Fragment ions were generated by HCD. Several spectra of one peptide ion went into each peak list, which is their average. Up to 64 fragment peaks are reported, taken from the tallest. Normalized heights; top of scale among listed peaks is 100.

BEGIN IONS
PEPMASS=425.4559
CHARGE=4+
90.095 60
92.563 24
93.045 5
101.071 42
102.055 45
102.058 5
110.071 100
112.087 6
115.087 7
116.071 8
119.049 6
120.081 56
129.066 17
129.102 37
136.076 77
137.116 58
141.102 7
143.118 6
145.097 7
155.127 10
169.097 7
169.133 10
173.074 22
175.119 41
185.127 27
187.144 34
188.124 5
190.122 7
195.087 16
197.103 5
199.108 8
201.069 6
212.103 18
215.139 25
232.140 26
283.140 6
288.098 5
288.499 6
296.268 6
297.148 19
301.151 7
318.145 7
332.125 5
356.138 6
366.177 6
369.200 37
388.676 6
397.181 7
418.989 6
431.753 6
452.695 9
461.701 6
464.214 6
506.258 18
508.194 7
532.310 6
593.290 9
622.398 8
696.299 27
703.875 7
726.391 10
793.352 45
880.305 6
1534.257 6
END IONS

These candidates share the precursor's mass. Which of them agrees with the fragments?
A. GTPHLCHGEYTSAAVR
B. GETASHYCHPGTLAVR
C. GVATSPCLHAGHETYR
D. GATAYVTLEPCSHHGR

Which one? D, GATAYVTLEPCSHHGR.

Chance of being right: 99%
Peak identities: a2 (101.07), immonium E (102.06), immonium H (110.07), immonium R-NH3 (112.09), b2 (129.07), immonium Y (136.08), internal PC-CO (173.07), y1 (175.12), internal TL-CO (187.14), internal HG (195.09), internal PC (201.07), b3-H2O (212.10), internal TL (215.14), y2 (232.14), b4-H2O (283.14), internal PCS (288.10), y5++ (297.15), b4 (301.15), y3 (369.20), y7++ (397.18), y8-H2O++ (452.70), y8++ (461.70), b5 (464.21), y4 (506.26), y5 (593.29), y6 (696.30), y7 (793.35)